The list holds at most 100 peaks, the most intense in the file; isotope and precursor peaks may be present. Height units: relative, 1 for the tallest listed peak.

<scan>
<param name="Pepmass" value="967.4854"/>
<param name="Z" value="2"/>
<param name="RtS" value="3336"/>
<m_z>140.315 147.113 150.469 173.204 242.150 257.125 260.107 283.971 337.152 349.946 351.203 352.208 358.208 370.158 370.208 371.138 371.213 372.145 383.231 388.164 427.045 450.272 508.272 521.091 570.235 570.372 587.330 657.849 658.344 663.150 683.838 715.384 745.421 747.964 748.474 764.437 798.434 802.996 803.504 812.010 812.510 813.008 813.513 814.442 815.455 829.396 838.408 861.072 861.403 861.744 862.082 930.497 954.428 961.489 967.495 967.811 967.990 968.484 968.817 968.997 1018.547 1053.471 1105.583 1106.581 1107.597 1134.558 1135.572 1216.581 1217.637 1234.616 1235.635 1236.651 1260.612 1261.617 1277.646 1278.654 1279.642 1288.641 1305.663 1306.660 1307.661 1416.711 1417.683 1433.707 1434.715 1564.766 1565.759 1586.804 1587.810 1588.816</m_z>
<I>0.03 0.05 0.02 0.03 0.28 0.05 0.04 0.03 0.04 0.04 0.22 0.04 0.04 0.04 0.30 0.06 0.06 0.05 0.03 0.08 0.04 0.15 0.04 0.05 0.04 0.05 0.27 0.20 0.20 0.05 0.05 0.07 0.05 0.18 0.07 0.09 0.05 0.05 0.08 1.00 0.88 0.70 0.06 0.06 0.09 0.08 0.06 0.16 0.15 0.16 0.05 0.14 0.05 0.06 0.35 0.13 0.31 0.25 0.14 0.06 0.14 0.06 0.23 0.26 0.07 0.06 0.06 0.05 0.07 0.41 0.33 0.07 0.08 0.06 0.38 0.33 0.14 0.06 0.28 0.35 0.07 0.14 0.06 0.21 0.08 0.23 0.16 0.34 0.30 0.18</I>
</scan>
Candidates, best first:
#1 LQQMQAESGFVQHVGFK: 99%
Chemical formula: C86H132N24O25S | Precursor error: +2.4 ppm | Matched intensity: 32% | From protein: ZZ-type zinc finger-containing protein 3 (ZZZ3, Q8IYH5) | Residues: 806-822 | Taxon: Homo sapiens | Measured neutral mass: 1932.956 Da
Assigned peaks: y1+ (147.113), y3+ (351.203), y4+ (450.272), y5+ (587.330), y6+ (715.384), y7+ (814.442), y9+ (1018.547), y10+ (1105.583), y11+ (1234.616), y12+ (1305.663), y13+ (1433.707), y14+ (1564.766), b2+ (242.150), b3+ (370.208), b7+ (829.396), y12-NH3+ (1288.641), y13-NH3+ (1416.711), y15-NH3++ (838.408), internal-QQM (388.164), y3+ isotope (352.208), b3+ isotope (371.213), y10+ isotope (1106.581), y12+ isotope (1306.660), y12+ 2nd isotope (1307.661), y13+ isotope (1434.715), y14+ isotope (1565.759)

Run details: Sample from Homo sapiens. The sample: strain: U2OS; treatment: untreated; time: 0 h; extract: His10-SUMO-2 conjugate purification (denaturing). Cleavage enzyme: trypsin. Ions fragmented via HCD.